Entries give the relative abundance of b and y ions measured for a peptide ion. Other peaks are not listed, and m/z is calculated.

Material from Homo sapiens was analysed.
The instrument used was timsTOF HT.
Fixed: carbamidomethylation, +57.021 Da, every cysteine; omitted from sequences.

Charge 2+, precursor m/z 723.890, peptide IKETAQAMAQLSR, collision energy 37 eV
242.186, 51% b2
262.151, 33% y2
375.235, 58% y3
543.314, 37% b5
671.372, 31% b6
705.371, 25% y6
742.409, 28% b7
776.408, 100% y7
873.450, 65% b8
904.467, 34% y8
975.504, 36% y9
1076.552, 49% y10
1205.594, 79% y11

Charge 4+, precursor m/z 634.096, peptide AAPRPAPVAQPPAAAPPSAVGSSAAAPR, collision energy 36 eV
408.222, 67% y9^2+
414.246, 74% y4
480.275, 75% b10^2+
485.283, 90% y5
528.801, 25% b11^2+
564.325, 31% b6
572.315, 28% y6
584.309, 79% y13^2+
659.347, 100% y7
716.369, 31% y8
732.410, 61% b16^2+
760.446, 56% b8
815.437, 65% y9
831.484, 13% b9
959.542, 57% b10
973.506, 19% y11
1069.571, 23% y24^2+
1070.559, 20% y12
1295.722, 21% b14

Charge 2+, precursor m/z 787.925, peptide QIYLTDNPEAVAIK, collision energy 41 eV
405.213, 100% b3
501.340, 67% y5
518.297, 40% b4
727.435, 29% y7
956.505, 54% y9
1057.552, 28% y10
1170.636, 21% y11

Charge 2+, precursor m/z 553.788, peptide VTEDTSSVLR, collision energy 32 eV
201.123, 32% b2
288.203, 23% y2
330.166, 13% b3
387.271, 58% y3
445.193, 19% b4
474.303, 32% y4
546.241, 17% b5
561.336, 67% y5
662.383, 100% y6
720.305, 9% b7
777.410, 18% y7
819.373, 20% b8
906.453, 66% y8
1007.500, 15% y9

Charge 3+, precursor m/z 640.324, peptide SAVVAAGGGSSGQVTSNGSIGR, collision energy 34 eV
357.213, 48% b4
499.287, 19% b6
603.321, 81% y6
625.310, 41% y13^2+
690.353, 18% y7
791.401, 21% y8
890.469, 31% y9
1029.496, 42% b13
1128.564, 100% b14
1162.581, 23% y12
1249.613, 46% y13

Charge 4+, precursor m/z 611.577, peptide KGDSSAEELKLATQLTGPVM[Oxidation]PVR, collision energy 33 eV
357.702, 31% y6^2+
371.240, 35% y3
402.672, 61% b8^2+
459.214, 66% b9^2+
475.215, 64% b5
518.276, 98% y4
546.252, 67% b6
579.804, 100% b11^2+
615.322, 62% b12^2+
617.344, 37% y5
665.846, 90% b13^2+
675.294, 35% b7
714.397, 33% y6
729.875, 39% b14^2+
771.418, 78% y7
786.417, 64% b15^2+
804.337, 68% b8
865.452, 50% b17^2+
872.466, 85% y8
917.421, 39% b9
985.550, 47% y9
1158.600, 37% b11

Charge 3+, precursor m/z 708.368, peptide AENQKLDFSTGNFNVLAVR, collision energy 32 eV
315.130, 89% b3
345.224, 35% y3
458.309, 43% y4
545.804, 51% y10^2+
557.377, 27% y5
671.420, 93% y6
799.394, 31% b7
818.488, 79% y7
833.397, 57% b15^2+
932.531, 66% y8
946.463, 37% b8
962.008, 24% y17^2+
989.553, 71% y9
1033.495, 72% b9
1134.543, 32% b10
1177.632, 100% y11
1324.701, 28% y12

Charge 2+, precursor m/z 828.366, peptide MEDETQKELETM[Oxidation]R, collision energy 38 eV
505.160, 33% b4
552.245, 41% y4
606.208, 38% b5
665.329, 23% y5
794.371, 53% y6
862.361, 100% b7
922.466, 73% y7
991.404, 56% b8
1233.530, 63% b10

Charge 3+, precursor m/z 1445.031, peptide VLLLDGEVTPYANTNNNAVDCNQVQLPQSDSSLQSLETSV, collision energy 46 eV
435.209, 67% y4
548.293, 60% y5
554.355, 100% b5
635.325, 37% y6
740.419, 30% b7
763.383, 88% y7
839.487, 38% b8
876.467, 55% y8
940.535, 40% b9
1271.688, 50% b12
1477.702, 37% y14

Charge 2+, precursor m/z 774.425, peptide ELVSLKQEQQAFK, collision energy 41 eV
243.134, 99% b2
294.181, 48% y2
342.202, 40% b3
365.218, 30% y3
429.234, 58% b4
493.277, 31% y4
542.318, 11% b5
621.336, 40% y5
670.413, 7% b6
750.378, 43% y6
798.472, 10% b7
878.437, 71% y7
927.515, 32% b8
1006.532, 100% y8
1055.573, 23% b9
1119.616, 42% y9
1183.632, 8% b10
1206.648, 31% y10
1254.669, 13% b11
1305.716, 12% y11
1401.737, 2% b12